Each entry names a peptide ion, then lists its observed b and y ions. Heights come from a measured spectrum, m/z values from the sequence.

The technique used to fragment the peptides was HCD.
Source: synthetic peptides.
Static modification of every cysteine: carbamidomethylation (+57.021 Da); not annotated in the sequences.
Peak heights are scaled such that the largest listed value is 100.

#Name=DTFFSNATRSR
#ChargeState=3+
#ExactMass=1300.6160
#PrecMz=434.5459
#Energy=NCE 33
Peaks
175.119 (10%) = y1; 217.082 (10%) = b2; 262.151 (3%) = y2; 295.672 (2%) = y5^2;
352.694 (6%) = y6^2; 396.210 (52%) = y7^2; 469.744 (100%) = y8^2; 519.300 (1%) = y4;
543.278 (83%) = y9^2; 590.337 (2%) = y5; 593.802 (2%) = y10^2; 704.380 (1%) = y6;
791.412 (3%) = y7
$$$$

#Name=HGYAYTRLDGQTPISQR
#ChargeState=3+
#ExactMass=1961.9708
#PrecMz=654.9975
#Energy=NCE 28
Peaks
175.119 (5%) = y1; 195.088 (28%) = b2; 300.677 (3%) = y5^2; 351.201 (1%) = y6^2;
358.151 (10%) = b3; 390.210 (2%) = y3; 425.204 (2%) = b7^2; 429.188 (4%) = b4;
539.259 (18%) = b9^2; 592.251 (1%) = b5; 600.346 (11%) = y5; 631.799 (5%) = b11^2;
635.847 (2%) = y11^2; 682.323 (7%) = b12^2; 686.371 (5%) = y12^2; 701.394 (2%) = y6;
767.902 (10%) = y13^2; 787.392 (2%) = b14^2; 803.421 (32%) = y14^2; 830.908 (2%) = b15^2;
884.952 (53%) = y15^2; 886.474 (17%) = y8; 894.937 (1%) = b16^2; 913.463 (100%) = y16^2;
1001.501 (2%) = y9; 1114.585 (2%) = y10
$$$$

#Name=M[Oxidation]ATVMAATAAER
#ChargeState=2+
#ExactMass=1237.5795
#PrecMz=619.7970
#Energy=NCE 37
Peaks
175.119 (28%) = y1; 219.080 (79%) = b2; 304.162 (3%) = y2; 320.127 (20%) = b3;
375.199 (5%) = y3; 419.196 (3%) = b4; 446.236 (10%) = y4; 547.283 (15%) = y5;
618.321 (34%) = y6; 689.358 (61%) = y7; 820.398 (100%) = y8; 919.467 (59%) = y9;
1020.514 (44%) = y10; 1091.551 (9%) = y11
$$$$